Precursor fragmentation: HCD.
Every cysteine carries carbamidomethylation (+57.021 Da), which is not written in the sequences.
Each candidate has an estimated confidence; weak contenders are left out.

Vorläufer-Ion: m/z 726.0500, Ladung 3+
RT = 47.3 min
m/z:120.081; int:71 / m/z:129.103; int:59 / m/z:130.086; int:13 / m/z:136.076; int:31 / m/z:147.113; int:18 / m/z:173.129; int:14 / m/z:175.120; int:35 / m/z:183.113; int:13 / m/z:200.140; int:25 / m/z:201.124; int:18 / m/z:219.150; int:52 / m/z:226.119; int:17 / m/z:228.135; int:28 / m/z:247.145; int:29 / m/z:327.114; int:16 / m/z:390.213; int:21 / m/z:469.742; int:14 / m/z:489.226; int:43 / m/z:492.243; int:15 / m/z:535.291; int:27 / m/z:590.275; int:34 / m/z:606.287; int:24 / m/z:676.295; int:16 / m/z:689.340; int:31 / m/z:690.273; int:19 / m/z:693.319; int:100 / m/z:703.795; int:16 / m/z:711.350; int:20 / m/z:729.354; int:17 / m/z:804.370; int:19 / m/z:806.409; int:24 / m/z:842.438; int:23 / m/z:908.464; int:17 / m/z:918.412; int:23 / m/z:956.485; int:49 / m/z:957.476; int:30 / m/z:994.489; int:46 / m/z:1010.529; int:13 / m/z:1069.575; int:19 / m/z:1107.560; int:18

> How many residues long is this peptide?
Residue count: 21.

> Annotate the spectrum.
147.113 → y1
492.243 → y5
606.287 → y6
693.319 → y7
806.409 → y8
994.489 → y10
1107.560 → y11
729.354 → b7
842.438 → b8
956.485 → b9
1069.575 → b10
535.291 → b10++
129.103 → y1-H2O
130.086 → y1-NH3
676.295 → y7-NH3
489.226 → y10-NH3++
711.350 → b7-H2O
469.742 → b9-H2O++
173.129 → int. LS-CO
183.113 → int. LS-H2O
200.140 → int. LN-CO
201.124 → int. LS
228.135 → int. LN

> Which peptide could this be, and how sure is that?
{"KQENAGTLNILSTLSNGNSSK": "secure"}

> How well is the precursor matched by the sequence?
Referenced to the computed m/z of 726.0450, the error is +6.9 ppm.

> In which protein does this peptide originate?
Histone-lysine N-methyltransferase 2A (KMT2A, Q03164), residues 1370 to 1390.

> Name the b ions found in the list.
b7, b8, b9 and b10.

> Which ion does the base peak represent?
Peak m/z 693.319 -> y7: the last 7 residues (SNGNSSK), charge 1+.